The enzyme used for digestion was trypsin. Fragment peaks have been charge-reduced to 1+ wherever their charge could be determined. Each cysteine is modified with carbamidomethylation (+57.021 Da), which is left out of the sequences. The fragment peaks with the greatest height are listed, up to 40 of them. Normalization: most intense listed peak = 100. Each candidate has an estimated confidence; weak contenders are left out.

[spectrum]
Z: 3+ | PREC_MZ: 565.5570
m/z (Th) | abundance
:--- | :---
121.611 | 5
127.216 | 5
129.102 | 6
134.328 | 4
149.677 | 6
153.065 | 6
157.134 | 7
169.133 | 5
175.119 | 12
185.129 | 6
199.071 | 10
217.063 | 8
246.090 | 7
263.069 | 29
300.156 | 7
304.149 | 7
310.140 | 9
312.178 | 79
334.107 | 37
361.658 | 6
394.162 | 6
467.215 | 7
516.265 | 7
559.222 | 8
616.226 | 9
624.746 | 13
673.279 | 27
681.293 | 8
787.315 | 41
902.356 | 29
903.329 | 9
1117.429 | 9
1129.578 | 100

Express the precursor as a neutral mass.
M = (m/z − 1.00728) × 3 = 1693.649 Da.

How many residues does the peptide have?
14 residues.

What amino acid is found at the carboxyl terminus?
That is arginine (R).

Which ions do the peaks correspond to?
internal-AL-CO: 157.134
y1: 175.119
internal-AL: 185.129
b2-CH4SO: 199.071
internal-MN: 246.090
b2: 263.069
internal-DAL: 300.156
y2: 312.178
b3: 334.107
y6++: 394.162
y9++: 559.222
y10-NH3++: 616.226
y10++: 624.746
y5: 673.279
y11++: 681.293
y6: 787.315
y7: 902.356
y9: 1117.429

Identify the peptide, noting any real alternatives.
1. M[Oxidation]DALMNTDNDMDHR, 0.99